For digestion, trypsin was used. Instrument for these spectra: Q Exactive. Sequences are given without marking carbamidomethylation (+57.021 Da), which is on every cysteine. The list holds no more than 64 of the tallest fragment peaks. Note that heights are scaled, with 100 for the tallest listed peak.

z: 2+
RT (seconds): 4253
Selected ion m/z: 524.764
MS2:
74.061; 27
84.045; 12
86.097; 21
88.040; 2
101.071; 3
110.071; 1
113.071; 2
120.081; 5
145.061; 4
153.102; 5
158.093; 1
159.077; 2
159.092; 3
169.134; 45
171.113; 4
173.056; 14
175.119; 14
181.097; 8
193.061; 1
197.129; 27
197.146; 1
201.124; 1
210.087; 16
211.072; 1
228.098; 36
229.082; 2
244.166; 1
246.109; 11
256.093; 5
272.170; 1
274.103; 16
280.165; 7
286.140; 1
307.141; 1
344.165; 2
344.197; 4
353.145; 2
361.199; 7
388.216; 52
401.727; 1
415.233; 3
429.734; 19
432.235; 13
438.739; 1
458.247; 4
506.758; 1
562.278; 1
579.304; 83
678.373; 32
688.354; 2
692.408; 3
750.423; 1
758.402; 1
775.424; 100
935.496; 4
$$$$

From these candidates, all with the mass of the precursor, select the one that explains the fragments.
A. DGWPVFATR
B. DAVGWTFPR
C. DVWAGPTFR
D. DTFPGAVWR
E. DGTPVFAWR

The answer is DGTPVFAWR, option E.

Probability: 99%
Fragment matches:
- y6, 775.424
- y4, 579.304
- y6(2+), 388.216
- PV-28 internal, 169.134
- y5, 678.373
- PV internal, 197.129
- T immonium, 74.061
- y7-18(2+), 429.734
- b3, 274.103
- y1, 175.119
- b2, 173.056
- y3, 432.235
- a3, 246.109
- y2, 361.199
- F immonium, 120.081
- b3-18, 256.093
- y8-18(2+), 458.247
- PVF internal, 344.197
- a2, 145.061
- PVFA internal, 415.233
- W immonium, 159.092
- a1, 88.040
- GT internal, 159.077
- b4-18, 353.145
- y6-17, 758.402
- y1-17, 158.093
- y7(2+), 438.739
- y4-17, 562.278